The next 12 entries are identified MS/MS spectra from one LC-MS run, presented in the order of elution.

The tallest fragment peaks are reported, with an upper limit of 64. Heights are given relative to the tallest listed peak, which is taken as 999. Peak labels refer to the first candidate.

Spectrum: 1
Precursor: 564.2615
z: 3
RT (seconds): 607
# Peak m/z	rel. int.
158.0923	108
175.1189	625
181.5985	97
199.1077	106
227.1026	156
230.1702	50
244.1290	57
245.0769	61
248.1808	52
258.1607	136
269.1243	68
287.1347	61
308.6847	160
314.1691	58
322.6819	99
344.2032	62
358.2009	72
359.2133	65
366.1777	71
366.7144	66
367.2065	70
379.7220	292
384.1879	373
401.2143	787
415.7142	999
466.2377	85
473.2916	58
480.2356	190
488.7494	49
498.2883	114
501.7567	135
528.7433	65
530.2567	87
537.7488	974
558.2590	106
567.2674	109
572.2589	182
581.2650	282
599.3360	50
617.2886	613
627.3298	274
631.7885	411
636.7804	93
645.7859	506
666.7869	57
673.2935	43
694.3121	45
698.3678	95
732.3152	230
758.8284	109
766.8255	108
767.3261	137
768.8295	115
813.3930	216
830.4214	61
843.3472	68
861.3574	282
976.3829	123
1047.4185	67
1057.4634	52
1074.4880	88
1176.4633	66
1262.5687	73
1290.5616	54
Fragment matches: 158.09 y1-NH3, 175.12 y1, 199.11 EP-CO internal, 227.10 EP internal, 230.17 intact tag, 245.08 DE internal, 258.16 b2++, 287.13 y2-NH3, 314.17 b3-NH3++, 322.68 b3++, 358.20 b4++, 359.21 b1, 384.19 y3-NH3, 401.21 y3, 415.71 b5++, 480.24 b6++, 498.29 b2-NH3, 528.74 b7-H2O++, 530.26 y4, 537.75 b7++, 558.26 prec-H2O+++, 572.26 b8-H2O++, 581.27 b8++, 617.29 y5, 627.33 b3-NH3, 636.78 b9-H2O++, 645.79 b9++, 666.79 y11++, 694.31 b10++, 698.37 b4-NH3, 732.32 y6, 758.83 b11++, 813.39 b5-NH3, 830.42 b5, 843.35 y7-H2O, 861.36 y7, 976.38 y8, 1047.42 y9, 1057.46 b7-NH3, 1074.49 b7, 1176.46 y10, 1262.57 a9, 1290.56 b9
Best match: [TMT6plex]-EREADEDSEPER (prob. 0.99)

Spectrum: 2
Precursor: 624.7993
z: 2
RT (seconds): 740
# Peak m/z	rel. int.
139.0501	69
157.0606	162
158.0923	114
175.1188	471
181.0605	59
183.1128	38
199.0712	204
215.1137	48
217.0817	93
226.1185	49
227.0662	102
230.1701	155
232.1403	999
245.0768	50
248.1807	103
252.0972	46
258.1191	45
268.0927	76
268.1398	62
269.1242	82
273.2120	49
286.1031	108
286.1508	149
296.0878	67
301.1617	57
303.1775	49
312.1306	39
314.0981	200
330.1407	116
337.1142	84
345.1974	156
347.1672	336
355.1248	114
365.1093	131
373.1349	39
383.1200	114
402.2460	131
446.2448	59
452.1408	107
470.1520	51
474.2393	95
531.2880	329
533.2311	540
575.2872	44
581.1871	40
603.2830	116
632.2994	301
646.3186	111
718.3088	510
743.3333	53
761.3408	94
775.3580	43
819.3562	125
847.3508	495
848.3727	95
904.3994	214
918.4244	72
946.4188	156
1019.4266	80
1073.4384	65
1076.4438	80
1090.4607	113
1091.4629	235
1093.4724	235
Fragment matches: 158.09 y1-NH3, 175.12 y1, 230.17 intact tag, 286.15 y2-NH3, 303.18 y2, 345.20 b1, 402.25 y3, 446.24 a2, 474.24 b2, 531.29 y4, 575.29 a3, 603.28 b3, 646.32 y5, 718.31 b4, 775.36 y6, 819.36 a5, 847.35 b5, 904.40 y7, 918.42 a6, 946.42 b6
Best match: [TMT6plex]-DEEDEVQR (prob. 0.99)

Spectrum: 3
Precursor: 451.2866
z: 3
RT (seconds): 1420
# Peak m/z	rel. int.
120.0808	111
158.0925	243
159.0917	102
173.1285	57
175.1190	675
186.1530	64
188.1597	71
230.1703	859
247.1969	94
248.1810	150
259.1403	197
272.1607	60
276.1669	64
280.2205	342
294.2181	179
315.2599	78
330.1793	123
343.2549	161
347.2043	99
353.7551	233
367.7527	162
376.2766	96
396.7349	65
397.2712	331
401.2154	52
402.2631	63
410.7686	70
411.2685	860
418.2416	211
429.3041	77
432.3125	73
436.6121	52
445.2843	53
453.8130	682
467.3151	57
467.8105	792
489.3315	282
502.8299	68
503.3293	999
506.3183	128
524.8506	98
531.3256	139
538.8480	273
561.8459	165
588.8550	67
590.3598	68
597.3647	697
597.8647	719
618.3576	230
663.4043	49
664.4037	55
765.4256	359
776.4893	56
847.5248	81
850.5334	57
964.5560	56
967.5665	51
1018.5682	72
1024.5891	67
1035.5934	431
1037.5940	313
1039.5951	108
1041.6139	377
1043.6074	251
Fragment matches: 120.08 imm. F, 158.09 y1-NH3, 175.12 y1, 230.17 intact tag, 259.14 y2-NH3, 272.16 SLA internal, 276.17 y2, 294.22 b1++, 330.18 y3-NH3, 347.20 y3, 367.75 b2++, 401.22 y4-NH3, 402.26 b3-H2O++, 411.27 b3++, 418.24 y4, 445.28 prec-H2O+++, 467.81 b4++, 503.33 b5++, 531.33 y5, 538.85 b6++, 618.36 y6, 765.43 y7
Best match: [TMT6plex]-K[TMT6plex]FSLAATR (prob. 0.99)

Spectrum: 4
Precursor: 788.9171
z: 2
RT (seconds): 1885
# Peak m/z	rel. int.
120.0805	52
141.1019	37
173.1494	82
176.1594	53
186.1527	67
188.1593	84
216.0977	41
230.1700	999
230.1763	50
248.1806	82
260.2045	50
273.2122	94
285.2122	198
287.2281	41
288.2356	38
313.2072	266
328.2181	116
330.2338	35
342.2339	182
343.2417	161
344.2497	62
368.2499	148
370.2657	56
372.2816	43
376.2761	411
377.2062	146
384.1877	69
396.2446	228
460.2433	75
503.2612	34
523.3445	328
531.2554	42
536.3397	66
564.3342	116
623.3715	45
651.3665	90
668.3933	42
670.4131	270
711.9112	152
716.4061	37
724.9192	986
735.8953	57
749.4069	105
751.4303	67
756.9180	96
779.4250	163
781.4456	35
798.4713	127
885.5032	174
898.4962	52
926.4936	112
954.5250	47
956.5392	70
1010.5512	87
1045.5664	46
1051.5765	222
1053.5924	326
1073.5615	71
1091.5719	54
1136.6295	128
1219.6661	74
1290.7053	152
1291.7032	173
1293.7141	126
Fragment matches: 120.08 imm. F, 230.17 intact tag, 376.28 y1, 377.21 b1, 384.19 PASQ internal, 460.24 b2-CH4SO, 523.34 y2, 531.26 PASQF internal, 670.41 y3, 756.92 prec-CH4SO++, 781.45 y4-NH3, 798.47 y4, 885.50 y5, 956.54 y6, 1053.59 y7, 1136.63 y8-CH4SO
Best match: [TMT6plex]-M[Oxidation]M[Oxidation]PASQFFK[TMT6plex] (prob. 0.99)

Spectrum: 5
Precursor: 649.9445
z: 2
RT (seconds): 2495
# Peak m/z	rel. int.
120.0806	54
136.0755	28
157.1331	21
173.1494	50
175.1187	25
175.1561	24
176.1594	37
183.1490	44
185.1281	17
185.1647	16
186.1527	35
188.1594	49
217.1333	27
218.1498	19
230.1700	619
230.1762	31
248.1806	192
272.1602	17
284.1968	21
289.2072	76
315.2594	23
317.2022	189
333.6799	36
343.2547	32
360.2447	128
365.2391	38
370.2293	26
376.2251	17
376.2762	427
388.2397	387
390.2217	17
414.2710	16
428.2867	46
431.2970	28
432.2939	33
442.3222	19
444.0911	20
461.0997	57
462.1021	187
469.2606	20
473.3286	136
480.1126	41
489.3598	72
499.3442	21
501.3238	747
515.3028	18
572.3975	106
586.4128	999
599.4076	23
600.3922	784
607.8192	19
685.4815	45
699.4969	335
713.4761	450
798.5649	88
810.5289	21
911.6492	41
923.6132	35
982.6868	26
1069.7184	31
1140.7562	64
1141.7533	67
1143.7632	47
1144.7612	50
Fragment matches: 157.13 AL-CO internal, 185.13 AL internal, 230.17 intact tag, 284.20 ALV internal, 289.21 a1, 317.20 b1, 360.24 a2, 370.23 b2-H2O, 376.28 y1, 388.24 b2, 473.33 a3, 489.36 y2, 501.32 b3, 572.40 a4, 586.41 y3, 600.39 b4, 685.48 a5, 699.50 y4, 713.48 b5, 798.56 y5, 810.53 b6, 911.65 y6, 923.61 b7, 982.69 y7
Best match: [TMT6plex]-SALVLPIK[TMT6plex] (prob. 0.99)

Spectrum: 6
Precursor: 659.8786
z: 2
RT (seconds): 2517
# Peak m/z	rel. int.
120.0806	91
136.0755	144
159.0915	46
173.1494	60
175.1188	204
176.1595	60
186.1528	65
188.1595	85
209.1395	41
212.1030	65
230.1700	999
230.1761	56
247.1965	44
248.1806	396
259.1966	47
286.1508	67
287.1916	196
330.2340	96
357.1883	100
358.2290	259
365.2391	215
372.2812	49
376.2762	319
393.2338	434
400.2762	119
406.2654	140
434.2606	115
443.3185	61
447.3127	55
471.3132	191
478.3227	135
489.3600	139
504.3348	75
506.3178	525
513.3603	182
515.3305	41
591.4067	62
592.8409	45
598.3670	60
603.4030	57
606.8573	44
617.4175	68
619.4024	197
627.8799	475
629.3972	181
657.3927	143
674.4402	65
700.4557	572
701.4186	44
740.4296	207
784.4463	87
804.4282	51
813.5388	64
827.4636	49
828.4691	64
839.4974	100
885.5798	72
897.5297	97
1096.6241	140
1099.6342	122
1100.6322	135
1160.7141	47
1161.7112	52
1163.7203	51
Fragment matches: 159.09 imm. W, 175.12 y1, 230.17 intact tag, 286.15 y2-NH3, 330.23 a1, 358.23 b1, 443.32 a2, 471.31 b2, 515.33 y4, 598.37 y5-CH4SO, 627.88 prec-CH4SO++, 629.40 a3, 657.39 b3, 740.43 b4-CH4SO, 784.45 y6-CH4SO, 804.43 b4, 839.50 b5-CH4SO, 897.53 y7-CH4SO
Best match: [TMT6plex]-QLWM[Oxidation]VLQR (prob. 0.90)

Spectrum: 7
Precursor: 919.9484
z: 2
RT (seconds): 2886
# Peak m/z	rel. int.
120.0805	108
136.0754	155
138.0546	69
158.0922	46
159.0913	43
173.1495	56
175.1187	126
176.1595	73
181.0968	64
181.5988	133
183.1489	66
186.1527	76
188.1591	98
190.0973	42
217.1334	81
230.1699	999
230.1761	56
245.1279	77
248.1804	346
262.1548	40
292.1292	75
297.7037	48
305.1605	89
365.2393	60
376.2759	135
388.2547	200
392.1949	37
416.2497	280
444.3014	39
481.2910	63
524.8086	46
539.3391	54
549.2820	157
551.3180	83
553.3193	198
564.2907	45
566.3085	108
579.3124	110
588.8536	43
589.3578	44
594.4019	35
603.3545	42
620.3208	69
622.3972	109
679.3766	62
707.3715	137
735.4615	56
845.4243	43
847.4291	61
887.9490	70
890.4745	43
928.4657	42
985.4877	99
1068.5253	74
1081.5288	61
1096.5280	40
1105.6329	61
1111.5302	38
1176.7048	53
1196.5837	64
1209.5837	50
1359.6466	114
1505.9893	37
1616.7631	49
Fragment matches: 120.08 imm. F, 136.08 imm. Y, 158.09 y1-NH3, 159.09 imm. W, 175.12 y1, 230.17 intact tag, 292.13 GAY internal, 305.16 y2-NH3, 388.25 a1, 392.19 PFF internal, 416.25 b1, 549.28 y4-NH3, 551.32 a2, 566.31 y4, 579.31 b2, 679.38 a3, 707.37 b3, 847.43 b5-CH4SO, 887.95 prec-CH4SO++, 928.47 y7, 985.49 y8, 1068.53 y9-CH4SO, 1081.53 b7-CH4SO, 1196.58 y10-CH4SO, 1209.58 b8-CH4SO, 1359.65 y11-CH4SO
Best match: [TMT6plex]-WYQM[Oxidation]GAYQPFFR (prob. 0.99)

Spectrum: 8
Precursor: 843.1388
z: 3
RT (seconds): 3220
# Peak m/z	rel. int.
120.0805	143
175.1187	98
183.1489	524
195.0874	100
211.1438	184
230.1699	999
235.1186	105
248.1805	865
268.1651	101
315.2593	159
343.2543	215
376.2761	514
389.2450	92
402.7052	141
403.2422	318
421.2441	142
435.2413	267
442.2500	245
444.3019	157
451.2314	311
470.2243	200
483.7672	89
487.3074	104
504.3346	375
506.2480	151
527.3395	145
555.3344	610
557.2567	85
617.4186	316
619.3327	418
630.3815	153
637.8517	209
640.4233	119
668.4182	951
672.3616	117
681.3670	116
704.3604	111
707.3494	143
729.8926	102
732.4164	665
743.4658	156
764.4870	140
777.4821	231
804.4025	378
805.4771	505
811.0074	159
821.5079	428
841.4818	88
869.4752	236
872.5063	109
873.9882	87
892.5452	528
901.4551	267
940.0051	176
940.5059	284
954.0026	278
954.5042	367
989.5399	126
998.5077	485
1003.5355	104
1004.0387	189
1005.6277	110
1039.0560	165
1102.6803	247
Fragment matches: 120.08 imm. F, 230.17 intact tag, 268.17 PLG internal, 376.28 y1, 435.24 b5++, 442.25 b2-CH4SO, 470.22 PLGSD internal, 483.77 b6++, 487.31 y2-NH3, 504.33 y2, 506.25 b2, 555.33 b3-CH4SO, 557.26 PLGSDS internal, 617.42 y3, 619.33 b3, 668.42 b4-CH4SO, 704.36 b11-H2O++, 732.42 b4, 764.49 y4, 805.48 b5-CH4SO, 821.51 y5, 841.48 a5, 869.48 b5, 892.55 y6, 1003.54 b17-H2O++, 1004.04 b17-H2O++ isotope, 1005.63 y7, 1102.68 y8
Best match: [TMT6plex]-M[Oxidation]ELLHPLGSDSPIAGFLQK[TMT6plex] (prob. 0.99)

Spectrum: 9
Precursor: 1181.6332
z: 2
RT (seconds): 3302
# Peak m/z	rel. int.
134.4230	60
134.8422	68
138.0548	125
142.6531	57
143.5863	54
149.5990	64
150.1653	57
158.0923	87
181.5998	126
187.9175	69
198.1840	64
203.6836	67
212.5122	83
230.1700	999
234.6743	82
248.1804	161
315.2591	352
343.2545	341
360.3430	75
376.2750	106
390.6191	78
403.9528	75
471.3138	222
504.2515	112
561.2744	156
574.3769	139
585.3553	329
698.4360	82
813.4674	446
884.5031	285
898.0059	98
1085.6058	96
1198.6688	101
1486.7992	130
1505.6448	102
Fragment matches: 158.09 y1-NH3, 230.17 intact tag, 315.26 a1, 343.25 b1, 471.31 b2, 504.25 y4, 585.36 b3, 698.44 b4, 813.47 b5, 884.50 b6, 1198.67 b9
Best match: [TMT6plex]-LQNLDALSNLTVLSM[Oxidation]QSNR (prob. 0.90)

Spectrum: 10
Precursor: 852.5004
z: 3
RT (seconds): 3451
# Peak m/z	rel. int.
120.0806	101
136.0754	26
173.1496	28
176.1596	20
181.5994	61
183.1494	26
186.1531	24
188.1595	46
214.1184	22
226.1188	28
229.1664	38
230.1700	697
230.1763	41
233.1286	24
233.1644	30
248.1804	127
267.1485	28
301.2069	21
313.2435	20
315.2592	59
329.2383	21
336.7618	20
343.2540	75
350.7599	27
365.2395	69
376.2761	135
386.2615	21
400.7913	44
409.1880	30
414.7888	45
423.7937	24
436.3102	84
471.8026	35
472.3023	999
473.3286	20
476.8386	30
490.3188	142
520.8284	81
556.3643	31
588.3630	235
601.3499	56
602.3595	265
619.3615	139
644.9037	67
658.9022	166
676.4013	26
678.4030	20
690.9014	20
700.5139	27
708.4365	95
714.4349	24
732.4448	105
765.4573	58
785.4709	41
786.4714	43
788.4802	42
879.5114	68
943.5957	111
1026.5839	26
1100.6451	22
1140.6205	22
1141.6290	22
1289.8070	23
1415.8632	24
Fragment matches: 120.08 imm. F, 136.08 imm. Y, 214.12 VN internal, 230.17 intact tag, 315.26 a1, 343.25 b1, 350.76 b2++, 376.28 y1, 409.19 NFF internal, 414.79 b3++, 472.30 b4++, 490.32 y2, 520.83 b5++, 601.35 y3-H2O, 602.36 b6++, 619.36 y3, 658.90 b7++, 700.51 b2, 708.44 b8++, 714.43 y4-H2O, 732.44 y4, 765.46 b9++, 879.51 y5, 943.60 b4, 1026.58 y6, 1140.62 y7, 1141.63 y7 isotope, 1415.86 b8
Best match: [TMT6plex]-LK[TMT6plex]QDPYLVNFFLENK[TMT6plex] (prob. 0.99)

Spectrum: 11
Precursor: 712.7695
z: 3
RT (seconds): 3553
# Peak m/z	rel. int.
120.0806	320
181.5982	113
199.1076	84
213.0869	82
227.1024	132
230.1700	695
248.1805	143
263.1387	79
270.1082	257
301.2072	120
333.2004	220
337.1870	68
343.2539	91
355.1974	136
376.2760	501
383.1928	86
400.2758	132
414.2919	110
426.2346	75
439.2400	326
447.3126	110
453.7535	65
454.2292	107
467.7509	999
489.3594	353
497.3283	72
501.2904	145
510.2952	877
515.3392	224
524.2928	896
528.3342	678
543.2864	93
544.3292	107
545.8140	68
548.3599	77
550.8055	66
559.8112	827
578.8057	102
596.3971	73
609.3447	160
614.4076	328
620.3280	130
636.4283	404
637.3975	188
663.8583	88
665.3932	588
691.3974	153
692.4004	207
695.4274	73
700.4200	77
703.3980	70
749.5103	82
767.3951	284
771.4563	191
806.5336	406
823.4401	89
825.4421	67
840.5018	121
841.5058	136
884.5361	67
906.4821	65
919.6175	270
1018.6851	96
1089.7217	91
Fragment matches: 120.08 imm. F, 213.09 PD internal, 230.17 intact tag, 270.11 PDG internal, 301.21 b1, 333.20 b4++, 376.28 y1, 383.19 PDGL internal, 400.28 b2, 439.24 b6++, 454.23 PDGLA internal, 467.75 b7++, 489.36 y2, 524.29 b8++, 528.33 b3, 550.81 b9-H2O++, 559.81 b9++, 609.34 b10++, 636.43 y3, 637.40 a4, 665.39 b4, 749.51 y4, 806.53 y5, 919.62 y6, 1018.69 y7, 1089.72 y8
Best match: [TMT6plex]-AVQHPDGLAVLGIFLK[TMT6plex] (prob. 0.99)

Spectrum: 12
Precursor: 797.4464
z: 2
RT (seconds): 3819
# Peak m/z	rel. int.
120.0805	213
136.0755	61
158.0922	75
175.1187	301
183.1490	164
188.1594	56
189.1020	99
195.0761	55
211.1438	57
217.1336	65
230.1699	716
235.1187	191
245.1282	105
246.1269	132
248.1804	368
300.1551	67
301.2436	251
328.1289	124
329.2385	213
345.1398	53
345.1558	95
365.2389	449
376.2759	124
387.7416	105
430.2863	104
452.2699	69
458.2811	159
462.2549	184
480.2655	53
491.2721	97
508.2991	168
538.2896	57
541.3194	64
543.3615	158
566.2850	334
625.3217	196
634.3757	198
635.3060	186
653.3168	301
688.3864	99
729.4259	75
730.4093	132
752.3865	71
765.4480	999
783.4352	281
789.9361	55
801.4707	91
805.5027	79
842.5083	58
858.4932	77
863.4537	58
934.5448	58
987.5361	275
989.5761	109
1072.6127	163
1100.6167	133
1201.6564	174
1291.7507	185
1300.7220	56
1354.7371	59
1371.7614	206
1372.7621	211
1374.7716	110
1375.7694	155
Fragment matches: 120.08 imm. F, 158.09 y1-NH3, 175.12 y1, 230.17 intact tag, 301.24 a1, 329.24 b1, 430.29 a2, 458.28 b2, 541.32 b3-CH4SO, 543.36 y5, 688.39 b4-CH4SO, 729.43 y7, 752.39 b4, 765.45 prec-CH4SO++, 801.47 b5-CH4SO, 842.51 y8, 858.49 b6-CH4SO, 987.54 b7-CH4SO, 989.58 y9, 1072.61 y10-CH4SO, 1100.62 b8-CH4SO, 1201.66 y11-CH4SO
Best match: [TMT6plex]-VEM[Oxidation]FLGELLAAR (prob. 0.99)

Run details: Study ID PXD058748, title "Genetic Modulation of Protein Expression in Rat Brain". The material is from Rattus norvegicus. Cleaved with trypsin. The mass spectrometer used was Orbitrap Fusion, with HCD as the fragmentation method.